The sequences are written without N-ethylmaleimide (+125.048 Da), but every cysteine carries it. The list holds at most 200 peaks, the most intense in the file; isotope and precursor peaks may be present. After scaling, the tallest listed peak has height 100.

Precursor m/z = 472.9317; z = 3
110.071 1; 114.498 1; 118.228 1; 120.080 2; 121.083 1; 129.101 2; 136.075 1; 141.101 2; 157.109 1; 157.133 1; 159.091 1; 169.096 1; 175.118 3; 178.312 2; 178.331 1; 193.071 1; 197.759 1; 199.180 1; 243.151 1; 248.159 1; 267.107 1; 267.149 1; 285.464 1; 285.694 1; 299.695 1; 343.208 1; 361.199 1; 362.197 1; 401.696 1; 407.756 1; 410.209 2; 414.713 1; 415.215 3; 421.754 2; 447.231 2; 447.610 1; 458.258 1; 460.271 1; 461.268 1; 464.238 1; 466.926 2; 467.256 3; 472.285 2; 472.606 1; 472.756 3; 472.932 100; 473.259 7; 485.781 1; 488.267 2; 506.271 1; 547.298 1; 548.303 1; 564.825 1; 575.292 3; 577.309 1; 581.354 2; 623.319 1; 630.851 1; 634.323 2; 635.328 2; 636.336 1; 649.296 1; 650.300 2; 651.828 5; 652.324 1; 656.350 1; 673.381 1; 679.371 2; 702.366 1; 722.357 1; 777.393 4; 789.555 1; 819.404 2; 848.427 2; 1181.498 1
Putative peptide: RRATLPFQASNR (confident, 99%)
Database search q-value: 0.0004
Protein: Uncharacterized protein (FGENESH: predicted gene_17.113, A0A0K3CP54)
Position in protein: 128-139
Observed mass: 1415.773 Da
Stretches of unproven order: A3-T4, A9-S10
Peak labels: Imm-F (120.080), Imm-F isotope (121.083), b2++ (157.109), y1 (175.118), b4++ (243.151), b5++ (299.695), y7-NH3++ (401.696), y7++ (410.209), b7++ (421.754), y4 (447.231), precursor-H2O+++ (466.926), precursor-NH3+++ (467.256), precursor+++ (472.932), b8++ (485.781), b10++ (564.825), y5 (575.292), b5-NH3 (581.354), y11++ (630.851), y6 (722.357), y7 (819.404)
Probable co-eluting peptide: RTVMPAGQAYPAR, 3+, precursor 473.25. Ions: y3 (343.208), b4 (488.267), y4 (506.271), y5 (577.309)

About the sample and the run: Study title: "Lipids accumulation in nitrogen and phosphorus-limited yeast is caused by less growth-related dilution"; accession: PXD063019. Species listed for the study: Yarrowia lipolytica and Rhodotorula toruloides. Experimental condition: strain: IFO0880; material: cells; method: label-free data-dependent acquisition, Orbitrap Fusion Lumos. Peptides were generated by digestion with trypsin. Ion dissociation was performed by HCD.